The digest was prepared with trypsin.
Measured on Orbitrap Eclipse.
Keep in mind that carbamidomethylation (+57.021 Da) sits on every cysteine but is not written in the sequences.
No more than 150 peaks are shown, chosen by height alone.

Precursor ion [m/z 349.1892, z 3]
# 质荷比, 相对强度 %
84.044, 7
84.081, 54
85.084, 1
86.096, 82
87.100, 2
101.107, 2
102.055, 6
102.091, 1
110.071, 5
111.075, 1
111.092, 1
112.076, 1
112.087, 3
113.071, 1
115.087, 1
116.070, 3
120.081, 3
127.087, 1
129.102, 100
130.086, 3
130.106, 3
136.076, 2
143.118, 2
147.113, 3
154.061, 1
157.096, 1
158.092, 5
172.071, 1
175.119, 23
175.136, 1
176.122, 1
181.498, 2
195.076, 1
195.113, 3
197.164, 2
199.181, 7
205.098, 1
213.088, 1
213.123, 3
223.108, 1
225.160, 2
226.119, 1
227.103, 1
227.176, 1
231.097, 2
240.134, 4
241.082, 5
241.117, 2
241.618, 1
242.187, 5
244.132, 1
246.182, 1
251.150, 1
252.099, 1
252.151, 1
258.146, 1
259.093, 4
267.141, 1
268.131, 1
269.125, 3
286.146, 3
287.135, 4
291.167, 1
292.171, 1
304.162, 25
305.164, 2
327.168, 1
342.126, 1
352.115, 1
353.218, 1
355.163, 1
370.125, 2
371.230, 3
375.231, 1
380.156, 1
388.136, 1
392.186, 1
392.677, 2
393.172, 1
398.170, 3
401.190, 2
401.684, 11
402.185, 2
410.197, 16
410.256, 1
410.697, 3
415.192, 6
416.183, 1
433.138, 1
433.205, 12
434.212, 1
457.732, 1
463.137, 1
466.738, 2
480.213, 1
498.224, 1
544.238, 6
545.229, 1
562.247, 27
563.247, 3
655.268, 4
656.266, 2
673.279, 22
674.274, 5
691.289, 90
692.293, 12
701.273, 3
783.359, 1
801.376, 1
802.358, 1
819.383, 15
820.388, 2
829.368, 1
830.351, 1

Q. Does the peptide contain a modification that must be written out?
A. The answer is no.

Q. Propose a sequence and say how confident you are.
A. LLKEEEER
Estimated confidence: high, 99%
Alternative assignments: n/a

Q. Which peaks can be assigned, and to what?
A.
Imm-E-H2O 84.04
Imm-K-NH3 84.08
Imm-K-NH3 isotope 85.08
Imm-L/I 86.10
Imm-L/I isotope 87.10
Imm-K 101.11
Imm-E 102.06
Imm-R-NH3 112.09
y1-NH3 158.09
y1 175.12
y1 isotope 176.12
a2 199.18
b2 227.18
internal EE-CO 231.10
internal KE-H2O 240.13
internal EE-H2O 241.08
internal LK 242.19
internal KE 258.15
internal EE 259.09
y2-NH3 287.14
y2 304.16
y2 isotope 305.16
internal LKE-H2O 353.22
internal EEE-H2O 370.13
internal LKE 371.23
internal EEE 388.14
y6-H2O^2 401.19
y6-NH3^2 401.68
y6-NH3^2 isotope 402.19
y6^2 410.20
y6^2 isotope 410.70
y3-H2O 415.19
y3 433.21
y3 isotope 434.21
y7-H2O^2 457.73
y7^2 466.74
y4-H2O 544.24
y4 562.25
y4 isotope 563.25
y5-H2O 673.28
y5 691.29
y5 isotope 692.29
y6-H2O 801.38
y6-NH3 802.36
y6 819.38
y6 isotope 820.39

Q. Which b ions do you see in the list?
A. b2.

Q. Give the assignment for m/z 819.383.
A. m/z: 819.383 | Ion: y6 | Description: the last 6 residues (KEEEER), charge 1+